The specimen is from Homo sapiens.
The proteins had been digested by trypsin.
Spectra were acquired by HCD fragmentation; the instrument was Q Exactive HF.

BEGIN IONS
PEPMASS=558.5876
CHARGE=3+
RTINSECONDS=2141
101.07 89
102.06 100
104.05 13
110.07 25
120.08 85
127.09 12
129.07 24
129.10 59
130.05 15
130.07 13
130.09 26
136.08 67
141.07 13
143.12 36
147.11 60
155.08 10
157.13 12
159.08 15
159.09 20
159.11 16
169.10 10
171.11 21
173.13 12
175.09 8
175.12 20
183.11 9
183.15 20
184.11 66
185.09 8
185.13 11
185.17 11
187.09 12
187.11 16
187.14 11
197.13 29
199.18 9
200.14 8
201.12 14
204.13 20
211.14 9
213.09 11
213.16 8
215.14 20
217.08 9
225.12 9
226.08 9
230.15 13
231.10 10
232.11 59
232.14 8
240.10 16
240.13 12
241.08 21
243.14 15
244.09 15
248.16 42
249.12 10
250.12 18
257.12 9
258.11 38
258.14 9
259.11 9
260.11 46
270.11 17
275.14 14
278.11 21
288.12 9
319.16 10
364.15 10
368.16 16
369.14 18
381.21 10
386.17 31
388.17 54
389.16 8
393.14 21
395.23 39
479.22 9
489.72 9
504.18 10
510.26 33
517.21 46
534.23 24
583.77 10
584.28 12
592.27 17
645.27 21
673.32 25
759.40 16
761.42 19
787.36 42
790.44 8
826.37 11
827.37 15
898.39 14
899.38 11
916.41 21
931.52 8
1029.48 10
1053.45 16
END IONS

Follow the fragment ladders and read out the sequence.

The precursor appears at m/z 558.5876 with charge 3+; its neutral mass is 1672.741 Da.

y ladder, starting at 19.018 for water plus a proton, read from the C-terminus:
y1 147.11: +128.09 = K
y2 248.16: +101.05 = T
y3 395.23: +147.07 = F
y4 510.26: +115.03 = D
y5 673.32: +163.06 = Y
y6 787.36: +114.04 = N
y7 916.41: +129.05 = E
y8 1029.48: +113.07 = L/I
MH+ exceeds the last y ion by 644.27, corresponding to an open gap

b ladder as read from the N-terminus, with a proton (1.007) as the base:
b1 129.07: +128.06 = A with the terminal +57.02
b2 260.11: +131.04 = M
b3 388.17: +128.06 = Q
b4 517.21: +129.04 = E
b5 645.27: +128.06 = Q

For the matched peptide, [Carbamidomethyl]-AMQEQLENYDFTK, the calculated mass is 1672.740 Da. The masses do not tell L from I, so that choice is not read from the ladders.

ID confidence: 90%
Explained peaks: 101.07 a1; 102.06 imm. E; 104.05 imm. M; 120.08 imm. F; 129.07 b1; 129.10 y1-H2O; 130.09 y1-NH3; 136.08 imm. Y; 147.11 y1; 230.15 y2-H2O; 232.11 a2; 248.16 y2; 260.11 b2; 364.15 internal DFT; 368.16 internal QEQ-H2O; 386.17 internal QEQ; 388.17 b3; 393.14 internal NYD; 395.23 y3; 510.26 y4; 517.21 b4; 645.27 b5; 673.32 y5; 787.36 y6; 898.39 y7-H2O; 899.38 y7-NH3; 916.41 y7; 1029.48 y8